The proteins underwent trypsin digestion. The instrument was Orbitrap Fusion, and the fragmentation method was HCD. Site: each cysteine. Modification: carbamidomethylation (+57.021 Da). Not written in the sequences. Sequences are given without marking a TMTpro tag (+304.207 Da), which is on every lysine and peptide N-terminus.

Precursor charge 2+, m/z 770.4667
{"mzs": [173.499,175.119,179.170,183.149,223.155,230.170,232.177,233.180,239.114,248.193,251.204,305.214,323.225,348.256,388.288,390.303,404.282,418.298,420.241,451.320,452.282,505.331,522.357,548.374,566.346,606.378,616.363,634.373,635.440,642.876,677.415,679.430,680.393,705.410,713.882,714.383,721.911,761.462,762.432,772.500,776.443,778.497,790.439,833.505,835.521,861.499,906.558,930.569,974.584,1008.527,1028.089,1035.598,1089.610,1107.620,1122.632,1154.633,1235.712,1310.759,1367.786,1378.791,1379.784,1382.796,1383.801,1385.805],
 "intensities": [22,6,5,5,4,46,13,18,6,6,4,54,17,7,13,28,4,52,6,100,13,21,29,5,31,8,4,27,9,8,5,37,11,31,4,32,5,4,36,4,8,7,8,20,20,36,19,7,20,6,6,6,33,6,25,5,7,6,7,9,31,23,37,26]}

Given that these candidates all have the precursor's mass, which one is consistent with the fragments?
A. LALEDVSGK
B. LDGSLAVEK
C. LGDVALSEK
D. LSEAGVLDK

Answer: D

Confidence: 0.99
Matched peaks: whole tag 305.214 | a1 390.303 | b1 418.298 | y1 451.320 | b2 505.331 | y2 566.346 | a3 606.378 | b3-H2O 616.363 | b3 634.373 | a4 677.415 | y3 679.430 | b4 705.410 | p-H2O++ 761.462 | b5 762.432 | y4 778.497 | a6 833.505 | y5 835.521 | b6 861.499 | y6 906.558 | b7 974.584 | y7 1035.598 | b8 1089.610 | y8 1122.632